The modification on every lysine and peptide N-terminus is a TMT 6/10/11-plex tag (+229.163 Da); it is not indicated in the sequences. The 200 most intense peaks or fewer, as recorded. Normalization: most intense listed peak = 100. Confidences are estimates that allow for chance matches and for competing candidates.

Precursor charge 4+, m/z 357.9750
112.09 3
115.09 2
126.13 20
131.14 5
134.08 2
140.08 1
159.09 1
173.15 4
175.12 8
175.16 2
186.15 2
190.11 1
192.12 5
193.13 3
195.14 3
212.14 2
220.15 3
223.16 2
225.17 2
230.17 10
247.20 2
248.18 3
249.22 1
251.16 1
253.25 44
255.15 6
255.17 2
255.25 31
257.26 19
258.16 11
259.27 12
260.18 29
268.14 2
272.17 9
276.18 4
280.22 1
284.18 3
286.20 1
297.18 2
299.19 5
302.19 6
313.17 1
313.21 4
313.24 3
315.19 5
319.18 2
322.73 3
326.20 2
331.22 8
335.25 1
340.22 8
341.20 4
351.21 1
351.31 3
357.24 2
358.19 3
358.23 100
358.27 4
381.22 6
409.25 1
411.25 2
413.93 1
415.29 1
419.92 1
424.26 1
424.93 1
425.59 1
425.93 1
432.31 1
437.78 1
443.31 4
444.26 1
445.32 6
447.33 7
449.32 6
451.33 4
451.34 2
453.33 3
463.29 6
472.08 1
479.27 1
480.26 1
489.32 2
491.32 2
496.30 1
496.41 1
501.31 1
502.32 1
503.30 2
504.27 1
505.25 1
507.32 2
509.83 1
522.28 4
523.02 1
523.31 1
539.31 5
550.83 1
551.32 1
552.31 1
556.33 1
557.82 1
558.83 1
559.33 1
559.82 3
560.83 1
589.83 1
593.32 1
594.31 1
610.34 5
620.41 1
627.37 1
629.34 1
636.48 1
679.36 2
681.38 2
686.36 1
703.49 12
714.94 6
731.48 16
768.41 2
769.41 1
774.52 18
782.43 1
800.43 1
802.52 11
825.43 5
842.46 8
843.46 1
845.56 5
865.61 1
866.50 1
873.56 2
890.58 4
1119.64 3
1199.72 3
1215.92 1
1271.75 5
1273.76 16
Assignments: y1 +R 175.12, y2 +P 272.17, y4 +QR 556.33, y5 +A 627.37, y8 +GSA 842.46, b2^2 +KG 322.73, b3 +S 731.48, b4 +A 802.52, b5 +A 873.56, b6^2 +Q 501.31, y2-17 255.15, y3-17 411.25, y4-17 539.31, y5-17 610.34, y6-17 681.38, y7-17 768.41, y8-17 825.43, a3 703.49, a4 774.52, a5 845.56, p^2 714.94, imm(R-17) 112.09, tag ion 230.17, reporter 126.13, reporter 131.14, y7-17 isotope 769.41, y8 isotope 843.46
Best hit: KGSAAQRPR
Match confidence: very strong
Modifications: only the fixed ones; Molecular formula: C55[13C]8H111N19[15N]2O16; Theoretical neutral mass: 1427.8727 Da; Intensity explained: 25%; Bond coverage: 8 of 8; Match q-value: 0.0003; Neutral mass: 1427.871 Da; Residues whose order the peaks leave open: none

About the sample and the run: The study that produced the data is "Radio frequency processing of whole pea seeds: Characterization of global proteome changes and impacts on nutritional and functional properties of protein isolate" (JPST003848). The specimen is from Lathyrus oleraceus subsp. oleraceus. The sample: material: seed protein isolate. Proteins were digested with trypsin. Acquisition instrument: Q Exactive.